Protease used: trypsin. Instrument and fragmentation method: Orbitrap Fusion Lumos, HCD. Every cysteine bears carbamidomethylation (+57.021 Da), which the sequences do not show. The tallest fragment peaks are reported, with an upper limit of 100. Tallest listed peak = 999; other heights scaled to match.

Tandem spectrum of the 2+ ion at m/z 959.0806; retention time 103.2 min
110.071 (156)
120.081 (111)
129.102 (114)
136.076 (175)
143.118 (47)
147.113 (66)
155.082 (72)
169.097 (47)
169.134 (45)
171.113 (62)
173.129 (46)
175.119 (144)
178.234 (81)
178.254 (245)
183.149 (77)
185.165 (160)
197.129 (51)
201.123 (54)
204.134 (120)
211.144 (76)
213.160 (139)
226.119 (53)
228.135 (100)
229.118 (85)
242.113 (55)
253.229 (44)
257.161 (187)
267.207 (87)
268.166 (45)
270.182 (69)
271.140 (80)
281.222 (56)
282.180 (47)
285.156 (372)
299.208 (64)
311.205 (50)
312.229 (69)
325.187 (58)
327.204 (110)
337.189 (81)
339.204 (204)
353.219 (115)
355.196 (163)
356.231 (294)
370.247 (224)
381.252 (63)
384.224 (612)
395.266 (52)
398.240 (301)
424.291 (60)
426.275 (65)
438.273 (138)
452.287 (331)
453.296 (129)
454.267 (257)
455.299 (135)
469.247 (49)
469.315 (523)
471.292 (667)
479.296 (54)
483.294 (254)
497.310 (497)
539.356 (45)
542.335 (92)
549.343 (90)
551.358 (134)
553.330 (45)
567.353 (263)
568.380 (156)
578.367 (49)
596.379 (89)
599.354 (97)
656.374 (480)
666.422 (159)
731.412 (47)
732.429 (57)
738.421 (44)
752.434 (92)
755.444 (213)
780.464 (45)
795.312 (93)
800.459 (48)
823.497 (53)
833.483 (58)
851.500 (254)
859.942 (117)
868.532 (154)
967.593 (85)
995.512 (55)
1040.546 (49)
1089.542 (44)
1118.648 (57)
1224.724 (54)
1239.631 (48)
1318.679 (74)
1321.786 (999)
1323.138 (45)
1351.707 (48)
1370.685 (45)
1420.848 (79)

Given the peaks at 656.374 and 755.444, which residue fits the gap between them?
Measured gap 99.070 versus residue mass 99.068: a match to valine (V).

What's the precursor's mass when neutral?
By the relation M = (m/z − 1.00728) × 2, M is 1916.147 Da.

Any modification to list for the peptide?
No, none to report.

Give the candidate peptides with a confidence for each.
VLGGGLVPGSLVLVGGAPGIGK 99%

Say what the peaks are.
y1-H2O at 129.10; internal LG-CO at 143.12; y1 at 147.11; internal PG at 155.08; internal AP at 169.10; internal VP-CO at 169.13; internal LG at 171.11; internal SL-CO at 173.13; a2 at 185.17; internal VP at 197.13; internal SL at 201.12; y2 at 204.13; b2 at 213.16; internal GAP at 226.12; internal LGG at 228.14; internal PGS at 242.11; internal PGI at 268.17; b3 at 270.18; internal LGGG at 285.16; y3-H2O at 299.21; internal VLV at 312.23; internal PGIG at 325.19; b4 at 327.20; internal APGI at 339.20; internal PGSL at 355.20; y4-H2O at 356.23; b5 at 384.22; y5-NH3 at 454.27; a6 at 469.32; y5 at 471.29; b6-H2O at 479.30; b6 at 497.31; y6 at 542.34; internal PGSLVL at 567.35; a7 at 568.38; b7-H2O at 578.37; b7 at 596.38; y7 at 599.35; y8 at 656.37; y9-NH3 at 738.42; y9 at 755.44; y10-NH3 at 851.50; y10 at 868.53; y11 at 967.59; y14 at 1224.72; y15 at 1321.79; y16 at 1420.85

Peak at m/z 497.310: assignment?
You are looking at b6 at m/z 497.310, which corresponds to the first 6 residues (VLGGGL), charge 1+.

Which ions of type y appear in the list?
y1, y2, y5, y6, y7, y8, y9, y10, y11, y14, y15 and y16.

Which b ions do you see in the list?
b2, b3, b4, b5, b6 and b7.